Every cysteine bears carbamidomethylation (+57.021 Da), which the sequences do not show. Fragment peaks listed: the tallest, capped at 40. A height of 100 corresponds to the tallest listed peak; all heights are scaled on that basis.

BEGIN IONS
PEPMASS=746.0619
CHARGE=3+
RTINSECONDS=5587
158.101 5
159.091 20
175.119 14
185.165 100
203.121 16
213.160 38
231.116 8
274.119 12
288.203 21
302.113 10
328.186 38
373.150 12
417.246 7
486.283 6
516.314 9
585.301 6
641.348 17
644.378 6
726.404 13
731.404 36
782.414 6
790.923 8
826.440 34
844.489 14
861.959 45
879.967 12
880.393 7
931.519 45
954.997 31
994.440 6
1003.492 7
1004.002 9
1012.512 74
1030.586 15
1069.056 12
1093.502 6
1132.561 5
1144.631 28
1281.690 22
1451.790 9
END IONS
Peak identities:
175.119,y1 +R
288.203,y2 +L
417.246,y3 +E
516.314,y4 +V
644.378,y5 +Q
731.404,y6 +S
844.489,y7 +I
931.519,y8 +S
1030.586,y9 +V
1144.631,y10 +N
1281.690,y11 +H
641.348,y11^2
1451.790,y13 +GL
726.404,y13^2
790.923,y14^2 +E
826.440,y15^2 +A
861.959,y16^2 +A
954.997,y17^2 +W
1012.512,y18^2 +D
1069.056,y19^2 +L
213.160,b2 +VL
328.186,b3 +D
585.301,b5 +WA
782.414,y14-17^2
1004.002,y18-17^2
185.165,a2
274.119,internal DW-28
302.113,internal DW
373.150,internal DWA
159.091,imm. W
Interpretation: VLDWAAEGLHNVSISQVELR
Match probability: 99%
Molecular formula: C99H158N28O31
Monoisotopic mass: 2235.1648 Da
Precursor mass error: -0.4 ppm
Share of listed intensity explained: 90%
Backbone bonds with an ion: 18 of 19
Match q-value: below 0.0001
Protein match: Ribonucleoside-diphosphate reductase 1 subunit alpha (nrdA, P00452)

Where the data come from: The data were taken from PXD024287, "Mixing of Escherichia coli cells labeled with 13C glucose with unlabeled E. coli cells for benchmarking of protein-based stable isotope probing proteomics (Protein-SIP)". Origin (species): Escherichia coli. Proteins were subjected to digestion with trypsin. Acquisition: HCD on Q Exactive Plus.